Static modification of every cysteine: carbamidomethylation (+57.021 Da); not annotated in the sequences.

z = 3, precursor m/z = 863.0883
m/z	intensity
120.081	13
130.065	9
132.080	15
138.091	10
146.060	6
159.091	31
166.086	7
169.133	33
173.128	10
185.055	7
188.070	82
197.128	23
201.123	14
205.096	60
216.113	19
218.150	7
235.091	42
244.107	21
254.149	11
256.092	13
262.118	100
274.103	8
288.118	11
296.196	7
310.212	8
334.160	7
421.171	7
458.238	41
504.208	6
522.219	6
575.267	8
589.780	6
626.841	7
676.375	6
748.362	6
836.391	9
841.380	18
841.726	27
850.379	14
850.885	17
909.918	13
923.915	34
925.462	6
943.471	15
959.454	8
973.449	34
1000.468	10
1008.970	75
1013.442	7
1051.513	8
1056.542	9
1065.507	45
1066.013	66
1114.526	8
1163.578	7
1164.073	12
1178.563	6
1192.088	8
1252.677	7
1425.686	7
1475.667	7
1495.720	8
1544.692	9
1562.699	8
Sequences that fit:
1. DSAFTPAHWWLYSHFVALPVGW (99%)
Calculated monoisotopic mass: 2586.2485 Da
Precursor mass error: -2.1 ppm
Share of listed intensity explained: 64%
Backbone bonds with an ion: 13 of 21
Termini: one end was not made by the enzyme
Fragment ions: y1 (205.096); y2 (262.118); y4 (458.238); b3 (274.103); b4 (421.171); b5 (522.219); b9 (1013.442); b12 (1475.667); b13 (1562.699); b14++ (850.379); b15++ (923.915); b16++ (973.449); b17++ (1008.970); b18++ (1065.507); b20++ (1163.578); b21++ (1192.088); y2-H2O (244.107); b2-H2O (185.055); b3-H2O (256.092); b5-H2O (504.208); b13-H2O (1544.692); b14-H2O++ (841.380); internal PV-CO (169.133); internal PV (197.128); internal PVG (254.149); internal LPV (310.212); immonium F (120.081); immonium W (159.091); b14++ M+1 (850.885); b18++ M+1 (1066.013); b20++ M+1 (1164.073)

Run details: The sample is from Nitrososphaera viennensis EN76. Experimental condition: strain: EN76; material: membrane protein complex (ammonia monooxygenase band); treatment: DSSO cross-linking; medium: freshwater medium with ammonium chloride and pyruvate, continuous culture; extract: DDM membrane extract, BN-PAGE band 7. Peptides were generated by digestion with trypsin. The peptide ions were fragmented by HCD; the mass spectrometer was Q Exactive HF.